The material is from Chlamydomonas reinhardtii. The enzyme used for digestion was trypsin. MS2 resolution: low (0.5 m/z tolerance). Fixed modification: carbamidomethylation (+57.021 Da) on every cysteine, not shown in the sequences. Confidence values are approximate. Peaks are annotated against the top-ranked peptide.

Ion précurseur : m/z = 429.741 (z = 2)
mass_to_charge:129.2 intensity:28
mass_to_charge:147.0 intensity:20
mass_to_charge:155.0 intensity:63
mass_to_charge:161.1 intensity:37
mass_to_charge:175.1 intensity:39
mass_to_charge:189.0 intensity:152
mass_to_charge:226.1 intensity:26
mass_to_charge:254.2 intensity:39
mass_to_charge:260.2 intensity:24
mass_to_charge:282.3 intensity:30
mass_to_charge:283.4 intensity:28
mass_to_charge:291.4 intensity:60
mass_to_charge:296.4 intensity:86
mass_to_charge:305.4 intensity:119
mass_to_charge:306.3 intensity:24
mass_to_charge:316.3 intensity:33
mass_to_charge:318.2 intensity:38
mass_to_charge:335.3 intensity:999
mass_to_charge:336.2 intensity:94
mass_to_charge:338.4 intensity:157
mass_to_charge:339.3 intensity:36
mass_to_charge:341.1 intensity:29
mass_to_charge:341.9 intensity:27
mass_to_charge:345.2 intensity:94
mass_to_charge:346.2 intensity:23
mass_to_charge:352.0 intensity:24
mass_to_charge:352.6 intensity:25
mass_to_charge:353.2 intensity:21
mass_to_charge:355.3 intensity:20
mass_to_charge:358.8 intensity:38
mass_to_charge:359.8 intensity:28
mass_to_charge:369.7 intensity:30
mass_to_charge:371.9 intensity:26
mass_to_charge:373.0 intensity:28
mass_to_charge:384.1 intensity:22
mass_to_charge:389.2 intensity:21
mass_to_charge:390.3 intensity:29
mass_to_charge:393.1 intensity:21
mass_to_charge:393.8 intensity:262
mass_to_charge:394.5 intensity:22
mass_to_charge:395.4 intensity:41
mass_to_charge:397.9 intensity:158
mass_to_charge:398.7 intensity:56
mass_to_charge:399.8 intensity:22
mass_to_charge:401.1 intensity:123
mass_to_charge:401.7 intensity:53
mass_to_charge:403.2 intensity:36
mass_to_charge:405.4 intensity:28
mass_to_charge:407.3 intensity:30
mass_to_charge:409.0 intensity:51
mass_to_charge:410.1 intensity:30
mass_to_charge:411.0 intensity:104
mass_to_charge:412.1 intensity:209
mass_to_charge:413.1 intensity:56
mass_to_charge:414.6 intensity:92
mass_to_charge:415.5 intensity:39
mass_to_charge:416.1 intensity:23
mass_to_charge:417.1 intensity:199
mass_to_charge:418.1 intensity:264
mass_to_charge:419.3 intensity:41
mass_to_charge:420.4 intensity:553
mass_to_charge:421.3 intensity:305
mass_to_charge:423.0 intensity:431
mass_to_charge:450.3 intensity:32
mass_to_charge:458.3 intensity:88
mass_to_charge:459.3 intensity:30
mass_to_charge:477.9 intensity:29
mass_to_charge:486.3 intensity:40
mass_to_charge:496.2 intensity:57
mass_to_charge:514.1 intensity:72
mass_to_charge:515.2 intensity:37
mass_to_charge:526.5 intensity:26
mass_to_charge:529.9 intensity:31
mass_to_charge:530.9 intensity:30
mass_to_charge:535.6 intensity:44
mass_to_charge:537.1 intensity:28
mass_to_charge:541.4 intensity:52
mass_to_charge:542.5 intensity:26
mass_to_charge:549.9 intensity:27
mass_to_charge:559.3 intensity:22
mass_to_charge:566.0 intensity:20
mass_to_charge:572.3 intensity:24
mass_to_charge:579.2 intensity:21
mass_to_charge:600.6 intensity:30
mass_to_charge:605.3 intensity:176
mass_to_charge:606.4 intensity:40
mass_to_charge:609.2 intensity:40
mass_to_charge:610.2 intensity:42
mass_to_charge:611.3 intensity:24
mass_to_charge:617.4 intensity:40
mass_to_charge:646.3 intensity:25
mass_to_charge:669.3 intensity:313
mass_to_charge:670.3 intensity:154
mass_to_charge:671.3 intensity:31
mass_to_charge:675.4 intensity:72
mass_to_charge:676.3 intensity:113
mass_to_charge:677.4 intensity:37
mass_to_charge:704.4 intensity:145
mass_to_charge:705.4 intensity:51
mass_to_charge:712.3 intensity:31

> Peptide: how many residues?
A total of 8 residues.

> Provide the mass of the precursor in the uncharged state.
857.467 Da, where the mass equals 2 times (m/z − 1.00728).

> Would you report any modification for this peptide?
Yes. Modification(s): oxidation on M4.

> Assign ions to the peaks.
147.0 y1, 155.0 b2, 226.1 a3, 254.2 b3, 345.2 y3, 401.1 b4, 420.4 precursor-H2O++, 458.3 y4, 459.3 y4 isotope, 496.2 b5-H2O, 605.3 y5, 606.4 y5 isotope, 704.4 y6, 705.4 y6 isotope, 712.3 b7

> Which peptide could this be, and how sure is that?
GPVM[Oxidation]LPTK
Probability correct: 99%

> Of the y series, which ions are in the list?
y1, y3, y4, y5 and y6.

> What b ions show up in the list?
b2, b3, b4 and b7.

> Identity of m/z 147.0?
The signal at m/z 147.0 is annotated y1: the last residue (K), charge 1+.